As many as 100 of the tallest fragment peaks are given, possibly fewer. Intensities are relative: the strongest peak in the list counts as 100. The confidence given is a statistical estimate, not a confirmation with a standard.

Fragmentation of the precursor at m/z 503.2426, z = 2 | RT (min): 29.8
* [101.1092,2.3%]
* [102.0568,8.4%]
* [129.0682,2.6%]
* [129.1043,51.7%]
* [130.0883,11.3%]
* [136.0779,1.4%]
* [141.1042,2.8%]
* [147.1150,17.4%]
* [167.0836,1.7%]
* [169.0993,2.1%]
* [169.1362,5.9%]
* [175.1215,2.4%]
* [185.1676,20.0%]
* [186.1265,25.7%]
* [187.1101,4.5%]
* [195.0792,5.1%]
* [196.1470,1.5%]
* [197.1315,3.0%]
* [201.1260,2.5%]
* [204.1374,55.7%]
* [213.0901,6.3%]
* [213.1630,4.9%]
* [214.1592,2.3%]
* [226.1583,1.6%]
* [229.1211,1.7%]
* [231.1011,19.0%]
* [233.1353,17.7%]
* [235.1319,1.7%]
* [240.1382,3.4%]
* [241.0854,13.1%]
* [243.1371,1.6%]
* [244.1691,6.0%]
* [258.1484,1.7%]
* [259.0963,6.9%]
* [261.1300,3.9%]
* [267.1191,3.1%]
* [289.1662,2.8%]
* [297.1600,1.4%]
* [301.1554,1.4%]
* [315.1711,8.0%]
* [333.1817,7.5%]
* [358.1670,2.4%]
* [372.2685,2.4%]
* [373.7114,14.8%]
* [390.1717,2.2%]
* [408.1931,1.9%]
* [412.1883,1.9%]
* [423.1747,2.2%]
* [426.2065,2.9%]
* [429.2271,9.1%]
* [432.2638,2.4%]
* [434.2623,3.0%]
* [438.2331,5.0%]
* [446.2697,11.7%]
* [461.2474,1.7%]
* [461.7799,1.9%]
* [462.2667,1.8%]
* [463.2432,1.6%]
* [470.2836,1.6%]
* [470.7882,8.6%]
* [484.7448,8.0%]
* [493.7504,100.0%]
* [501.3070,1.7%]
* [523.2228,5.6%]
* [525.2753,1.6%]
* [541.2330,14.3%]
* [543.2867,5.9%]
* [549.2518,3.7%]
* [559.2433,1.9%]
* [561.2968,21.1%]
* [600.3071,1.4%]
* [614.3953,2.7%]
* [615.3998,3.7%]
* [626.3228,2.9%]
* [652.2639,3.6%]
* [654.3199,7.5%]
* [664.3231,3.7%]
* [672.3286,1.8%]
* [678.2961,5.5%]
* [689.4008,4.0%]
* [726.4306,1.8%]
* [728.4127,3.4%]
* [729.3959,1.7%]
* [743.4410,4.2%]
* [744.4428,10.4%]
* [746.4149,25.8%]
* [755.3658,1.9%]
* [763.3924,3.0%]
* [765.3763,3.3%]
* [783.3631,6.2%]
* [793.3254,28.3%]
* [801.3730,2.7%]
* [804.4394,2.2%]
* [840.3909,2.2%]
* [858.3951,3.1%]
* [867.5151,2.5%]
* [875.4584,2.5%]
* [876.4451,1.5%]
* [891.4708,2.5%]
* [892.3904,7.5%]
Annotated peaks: {"y(1) +R": 175.1215, "y(2) +N": 289.1662, "y(4) +ME": 549.2518, "y(5) +E": 678.2961, "y(6) +D": 793.3254, "y(7) +V": 892.3904, "b(2) +IV": 213.1630, "a(2)": 185.1676, "imm(E)": 102.0568}
Shortlist: {"IVDEMENR": 0.90}
Modifications: none | Elemental formula: C40H68N12O16S | Monoisotopic mass: 1004.4597 Da | Share of listed intensity explained: 11% | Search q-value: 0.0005 | Precursor neutral mass: 1004.471 Da | Stretches of unproven order: M5-E6
Probably co-isolated: M(+15.99)IEIEKPK, 2+, precursor 502.28. Ions: y(1) 147.1150, y(2) 244.1691, b(2) 261.1300, y(3) 372.2685, b(3) 390.1717, y(4) 501.3070, y(5) 614.3953, y(6) 743.4410

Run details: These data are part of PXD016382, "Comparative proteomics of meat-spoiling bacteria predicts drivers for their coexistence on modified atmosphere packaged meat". The sample: material: bacterial cells; medium: meat simulation medium; time: exponential growth phase. For digestion, trypsin was used. Instrument used: Q Exactive HF-X. Fragmentation used: HCD.